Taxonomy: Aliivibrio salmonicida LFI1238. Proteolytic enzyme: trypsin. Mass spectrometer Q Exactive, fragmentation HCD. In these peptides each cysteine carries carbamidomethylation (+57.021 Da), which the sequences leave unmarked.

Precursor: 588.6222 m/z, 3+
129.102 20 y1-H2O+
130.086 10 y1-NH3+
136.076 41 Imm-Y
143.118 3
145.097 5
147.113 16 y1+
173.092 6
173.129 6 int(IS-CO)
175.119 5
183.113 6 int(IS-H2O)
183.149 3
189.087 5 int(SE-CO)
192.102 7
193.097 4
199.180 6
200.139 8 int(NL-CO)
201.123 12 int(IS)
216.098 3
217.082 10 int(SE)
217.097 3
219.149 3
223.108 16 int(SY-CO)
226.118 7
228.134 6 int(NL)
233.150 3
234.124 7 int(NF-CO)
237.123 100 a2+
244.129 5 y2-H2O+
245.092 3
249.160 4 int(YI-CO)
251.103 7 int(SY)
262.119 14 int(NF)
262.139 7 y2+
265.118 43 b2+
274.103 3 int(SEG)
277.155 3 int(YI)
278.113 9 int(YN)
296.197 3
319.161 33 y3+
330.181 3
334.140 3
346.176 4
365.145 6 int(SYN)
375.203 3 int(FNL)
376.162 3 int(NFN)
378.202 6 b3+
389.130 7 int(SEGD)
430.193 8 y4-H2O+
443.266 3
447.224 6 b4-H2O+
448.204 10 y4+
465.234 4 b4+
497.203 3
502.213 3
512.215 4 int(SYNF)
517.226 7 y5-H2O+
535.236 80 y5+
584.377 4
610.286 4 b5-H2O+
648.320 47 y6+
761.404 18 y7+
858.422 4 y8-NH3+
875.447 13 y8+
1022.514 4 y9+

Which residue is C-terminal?
Lysine (K).

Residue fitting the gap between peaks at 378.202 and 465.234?
That is a gap of 87.032, so it matches serine (S) (residue mass 87.032).

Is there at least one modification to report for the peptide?
No, none.

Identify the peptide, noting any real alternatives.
{"TYISYNFNLISEGDK": "high, 99%"}

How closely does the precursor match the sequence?
The expected m/z is 588.6211, making the error +1.9 ppm.

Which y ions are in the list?
y1, y2, y3, y4, y5, y6, y7, y8 and y9.

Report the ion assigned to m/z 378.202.
The ion b3+ accounts for m/z 378.202: the first 3 residues (TYI), charge 1+.

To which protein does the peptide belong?
Major outer membrane protein OmpU (ompU, B6END2), residues 291 to 305.